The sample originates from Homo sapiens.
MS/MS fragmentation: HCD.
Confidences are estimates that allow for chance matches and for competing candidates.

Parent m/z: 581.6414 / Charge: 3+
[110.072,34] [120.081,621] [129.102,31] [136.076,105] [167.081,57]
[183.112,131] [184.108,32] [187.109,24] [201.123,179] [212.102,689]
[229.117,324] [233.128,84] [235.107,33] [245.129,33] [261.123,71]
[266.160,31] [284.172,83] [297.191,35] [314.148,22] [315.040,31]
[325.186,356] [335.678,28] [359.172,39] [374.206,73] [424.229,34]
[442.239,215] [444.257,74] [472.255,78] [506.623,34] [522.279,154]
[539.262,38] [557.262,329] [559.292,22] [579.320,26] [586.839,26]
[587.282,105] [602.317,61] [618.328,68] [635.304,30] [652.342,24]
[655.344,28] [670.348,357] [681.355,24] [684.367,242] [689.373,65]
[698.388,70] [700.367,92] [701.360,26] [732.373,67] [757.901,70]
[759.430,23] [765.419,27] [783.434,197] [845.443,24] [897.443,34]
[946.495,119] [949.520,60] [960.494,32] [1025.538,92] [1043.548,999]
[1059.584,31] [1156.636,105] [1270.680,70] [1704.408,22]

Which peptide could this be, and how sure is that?
LDFPNLPYLIDGTHK
Confidence in the match: confident, 99%
Runners-up: none in contention

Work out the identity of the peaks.
284.172 [y2], 442.239 [y4], 557.262 [y5], 670.348 [y6], 335.678 [y6++], 783.434 [y7], 946.495 [y8], 1043.548 [y9], 522.279 [y9++], 1156.636 [y10], 1270.680 [y11], 684.367 [y12++], 757.901 [y13++], 229.117 [b2], 587.282 [b5], 700.367 [b6], 129.102 [y1-H2O], 266.160 [y2-H2O], 184.108 [y3-H2O++], 424.229 [y4-H2O], 539.262 [y5-H2O], 652.342 [y6-H2O], 765.419 [y7-H2O], 1025.538 [y9-H2O], 201.123 [a2], 212.102 [int. PN], 233.128 [int. PY-CO], 245.129 [int. FP], 261.123 [int. PY], 325.186 [int. PNL], 359.172 [int. FPN], 374.206 [int. LPY], 472.255 [int. FPNL], 602.317 [int. PYLID], 698.388 [int. PNLPYL], 110.072 [H immonium], 120.081 [F immonium], 136.076 [Y immonium]

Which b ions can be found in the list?
b2, b5 and b6.